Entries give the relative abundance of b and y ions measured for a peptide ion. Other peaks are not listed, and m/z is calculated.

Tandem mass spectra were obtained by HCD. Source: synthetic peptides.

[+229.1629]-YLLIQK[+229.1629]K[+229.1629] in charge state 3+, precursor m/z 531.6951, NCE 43
393.234 100 b1
506.318 76 b2
619.402 70 b3
376.276 63 y1
600.926 35 y6++
732.486 31 b4
544.384 29 y5++
487.842 26 y4++
431.300 22 y3++
861.592 15 y3
860.544 12 b5
974.676 10 y4
367.270 7 y2++
609.405 7 b6++
1087.760 6 y5
1200.844 1 y6

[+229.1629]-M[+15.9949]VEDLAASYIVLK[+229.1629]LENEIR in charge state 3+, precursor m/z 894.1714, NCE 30
288.203 100 y2
175.119 67 y1
981.085 67 y15++
1197.156 67 b17++
531.289 33 y4
720.344 33 b4
773.415 33 y6
1130.673 33 y7
1152.654 33 y18++
1243.757 33 y8

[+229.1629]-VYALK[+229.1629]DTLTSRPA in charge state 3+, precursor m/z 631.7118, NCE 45
187.108 100 y2
329.239 88 b1
574.858 72 b6++
745.420 71 y7
563.339 64 b3
492.302 55 b2
625.381 39 b7++
676.423 22 b4
517.344 18 b5++
644.373 15 y6
860.447 15 y8
343.209 12 y3
430.241 12 y4
531.289 11 y5
681.924 11 b8++
782.948 11 y12++
665.898 8 y10++
609.356 4 y9++
732.447 4 b9++
775.963 4 b10++
1564.890 4 y12
266.148 2 y5++